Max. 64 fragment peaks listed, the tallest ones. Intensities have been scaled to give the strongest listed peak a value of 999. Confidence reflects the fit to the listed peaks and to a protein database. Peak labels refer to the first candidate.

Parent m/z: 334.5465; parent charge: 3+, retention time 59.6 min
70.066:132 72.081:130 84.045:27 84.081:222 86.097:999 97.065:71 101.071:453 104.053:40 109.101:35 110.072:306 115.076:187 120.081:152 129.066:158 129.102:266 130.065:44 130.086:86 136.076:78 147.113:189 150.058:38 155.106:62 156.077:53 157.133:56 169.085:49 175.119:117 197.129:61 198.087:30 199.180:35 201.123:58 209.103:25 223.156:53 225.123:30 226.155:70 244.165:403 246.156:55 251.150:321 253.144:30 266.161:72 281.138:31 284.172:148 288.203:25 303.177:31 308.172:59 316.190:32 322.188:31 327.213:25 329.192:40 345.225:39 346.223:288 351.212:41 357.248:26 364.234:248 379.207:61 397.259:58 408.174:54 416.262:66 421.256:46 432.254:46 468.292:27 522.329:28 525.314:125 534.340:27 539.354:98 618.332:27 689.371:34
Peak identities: y1 147.11; y2 284.17; y3 397.26; y4 468.29; y5 525.31; b2 251.15; b3 364.23; b5 534.34; y1-H2O 129.10; y1-NH3 130.09; y2-H2O 266.16; b3-H2O 346.22; a2 223.16; int. GA-CO 101.07; int. GA 129.07; int. AIH 322.19; int. GAIH 379.21; imm K-NH3 84.08; imm L/I 86.10; imm H 110.07
Proposed peptide: HLLLGAIHK
Certainty: 0.99
Mods: none | Chemical formula: C47H80N14O10 | Calculated mass: 1000.6182 Da | Matched intensity: 60% | Cleavages seen: 7 of 8 | Source protein: Tetratricopeptide repeat protein 39C (Ttc39c, Q8VE09) | Species: Mus musculus | Residues whose order the peaks leave open: H1-L2

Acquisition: Species sampled: Mus musculus. Conditions of this sample: material: whole brain lysate immunoprecipitate; treatment: anti-Gαo IP, GTPγS; dose: 100 µM nucleotide; extract: gel plug in-gel tryptic digest. Digestion: trypsin. Instrument used: Q Exactive Plus. Fragmentation used: HCD.